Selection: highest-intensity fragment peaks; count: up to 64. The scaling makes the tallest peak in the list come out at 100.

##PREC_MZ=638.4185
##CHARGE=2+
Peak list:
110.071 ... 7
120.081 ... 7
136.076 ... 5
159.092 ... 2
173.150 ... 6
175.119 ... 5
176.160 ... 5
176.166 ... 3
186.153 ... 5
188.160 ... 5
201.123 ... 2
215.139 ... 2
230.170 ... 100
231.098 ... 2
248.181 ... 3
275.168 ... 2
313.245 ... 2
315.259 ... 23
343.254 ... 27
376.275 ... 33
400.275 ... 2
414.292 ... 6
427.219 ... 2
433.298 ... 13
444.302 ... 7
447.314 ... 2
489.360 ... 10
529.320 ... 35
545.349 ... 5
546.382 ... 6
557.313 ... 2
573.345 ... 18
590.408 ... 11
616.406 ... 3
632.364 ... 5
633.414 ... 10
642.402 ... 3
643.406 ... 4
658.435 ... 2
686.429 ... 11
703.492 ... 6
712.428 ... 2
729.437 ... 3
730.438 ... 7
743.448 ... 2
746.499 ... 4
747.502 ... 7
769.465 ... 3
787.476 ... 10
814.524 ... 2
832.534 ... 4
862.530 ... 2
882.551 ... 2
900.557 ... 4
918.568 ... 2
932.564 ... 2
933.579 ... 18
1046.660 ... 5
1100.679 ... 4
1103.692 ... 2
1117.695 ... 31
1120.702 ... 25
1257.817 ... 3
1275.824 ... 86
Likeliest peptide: (tmt)-ITELTLK(tmt)
Probability correct: 0.99
Mods: a TMT 6/10/11-plex tag on the N-terminus and a TMT 6/10/11-plex tag on K7 | Chemical formula: C53[13C]8H108N10[15N]2O16 | Explained intensity: 60% | Backbone bonds with an ion: 6 of 6 | Protein: Uveal autoantigen with coiled-coil domains and ankyrin repeats (UACA, Q9BZF9) | Protein positions: 705-711 | Observed mass: 1274.822 Da | Order taken from the database: none
Peak annotations: intact tag at 230.170, p at 1275.824, y1 at 376.275, b1 at 343.254, a1 at 315.259, b3 at 573.345, y6 at 933.579, y3 at 590.408, b4 at 686.429, b5 at 787.476, y2 at 489.360, b2 at 444.302, y4 at 703.492, a3 at 545.349, y5 at 832.534, b6 at 900.557, b5-H2O at 769.465, y5-H2O at 814.524, a4 at 658.435, b6-H2O at 882.551

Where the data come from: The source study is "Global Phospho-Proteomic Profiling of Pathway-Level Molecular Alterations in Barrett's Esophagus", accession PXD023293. Source organism: Homo sapiens. Conditions of this sample: material: esophageal biopsy; multiplexed: Barrett's esophagus, paired adjacent normal and non-Barrett's control biopsies. The peptides result from digestion with trypsin. For these measurements the instrument was Q Exactive HF-X. Where isotope peaks gave a fragment's charge, it was converted to its singly charged m/z.